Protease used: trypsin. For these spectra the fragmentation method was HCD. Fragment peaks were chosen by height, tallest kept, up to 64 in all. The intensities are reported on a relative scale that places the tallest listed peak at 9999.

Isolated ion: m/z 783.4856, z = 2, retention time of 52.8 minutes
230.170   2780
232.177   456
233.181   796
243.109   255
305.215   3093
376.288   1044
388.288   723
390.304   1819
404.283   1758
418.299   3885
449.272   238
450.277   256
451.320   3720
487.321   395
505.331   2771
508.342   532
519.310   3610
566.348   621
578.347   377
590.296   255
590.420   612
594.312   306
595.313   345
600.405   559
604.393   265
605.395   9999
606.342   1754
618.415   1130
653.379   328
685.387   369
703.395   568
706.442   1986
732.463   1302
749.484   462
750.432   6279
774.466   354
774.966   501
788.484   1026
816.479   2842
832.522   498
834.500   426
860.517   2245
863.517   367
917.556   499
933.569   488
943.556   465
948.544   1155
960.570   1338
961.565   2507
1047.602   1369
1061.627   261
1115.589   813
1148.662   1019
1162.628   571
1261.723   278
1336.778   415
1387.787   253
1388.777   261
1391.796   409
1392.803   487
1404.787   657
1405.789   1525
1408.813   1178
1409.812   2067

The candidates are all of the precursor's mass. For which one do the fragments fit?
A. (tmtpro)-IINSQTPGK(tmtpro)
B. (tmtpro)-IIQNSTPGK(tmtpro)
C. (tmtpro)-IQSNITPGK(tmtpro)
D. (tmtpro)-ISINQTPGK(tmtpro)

D

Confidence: very likely
Fragment assignments: 605.40 -> y3 | 418.30 -> b1 | 451.32 -> y1 | 305.22 -> intact tag | 505.33 -> b2 | 961.57 -> b6 | 860.52 -> b5 | 706.44 -> y4 | 390.30 -> a1 | 732.46 -> b4 | 948.54 -> y6 | 618.42 -> b3 | 1148.66 -> y8 | 590.42 -> a3 | 600.41 -> b3-H2O | 508.34 -> y2 | 774.97 -> precursor-NH3++ | 832.52 -> a5 | 933.57 -> a6 | 943.56 -> b6-H2O | 834.50 -> y5 | 487.32 -> b2-H2O | 1061.63 -> y7 | 243.11 -> int. NQ